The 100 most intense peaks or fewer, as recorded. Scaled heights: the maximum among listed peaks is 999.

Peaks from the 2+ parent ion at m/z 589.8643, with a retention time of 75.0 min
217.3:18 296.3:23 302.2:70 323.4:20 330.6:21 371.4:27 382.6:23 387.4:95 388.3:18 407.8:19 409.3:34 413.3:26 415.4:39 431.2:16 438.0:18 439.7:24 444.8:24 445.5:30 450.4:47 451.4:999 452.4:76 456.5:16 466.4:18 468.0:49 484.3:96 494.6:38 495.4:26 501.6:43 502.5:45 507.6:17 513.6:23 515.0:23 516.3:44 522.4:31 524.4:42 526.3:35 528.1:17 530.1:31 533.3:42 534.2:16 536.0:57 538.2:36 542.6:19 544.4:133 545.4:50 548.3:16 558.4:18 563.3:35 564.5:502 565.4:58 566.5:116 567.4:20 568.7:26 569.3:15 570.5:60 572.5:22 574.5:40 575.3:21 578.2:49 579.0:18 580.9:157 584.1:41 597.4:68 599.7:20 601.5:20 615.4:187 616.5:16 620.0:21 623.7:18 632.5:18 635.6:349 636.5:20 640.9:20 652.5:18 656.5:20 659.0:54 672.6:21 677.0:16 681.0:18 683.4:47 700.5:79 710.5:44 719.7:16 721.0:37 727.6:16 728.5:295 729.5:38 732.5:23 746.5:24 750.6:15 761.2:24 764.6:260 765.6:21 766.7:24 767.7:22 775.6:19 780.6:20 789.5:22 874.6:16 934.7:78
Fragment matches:
451.4 → y1
564.5 → y2
635.6 → y3
728.5 → b7
764.6 → y4
615.4 → b6
580.9 → prec-H2O 2+
544.4 → b5
387.4 → a4
700.5 → a7
934.7 → y6
452.4 → y1 M+1
302.2 → b3
597.4 → b6-H2O
565.4 → y2 M+1
545.4 → b5 M+1
710.5 → b7-H2O
415.4 → b4
729.5 → b7 M+1
526.3 → b5-H2O
746.5 → y4-H2O
765.6 → y4 M+1
636.5 → y3 M+1
616.5 → b6 M+1
Peptide: LMGLEALK(tmtpro) (confident, 99%)
Mods: a TMTpro tag on K8
Elemental formula: C47[13C]7H96N10[15N]2O14S
Monoisotopic mass: 1177.7065 Da
Backbone bonds with an ion: 6 of 7
From protein: T-complex protein 1 subunit epsilon (CCT5, P48643)
Residues: 28-35
Protein's organism: Homo sapiens
Stretches of unproven order: L1-M2

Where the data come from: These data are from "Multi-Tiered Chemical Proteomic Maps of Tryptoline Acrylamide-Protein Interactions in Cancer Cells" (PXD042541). The sample originates from Homo sapiens. Recorded for this sample: strain: Ramos; material: cells. For digestion, trypsin was used. Ion dissociation was performed by CID. Fragment tolerance: 0.5 m/z.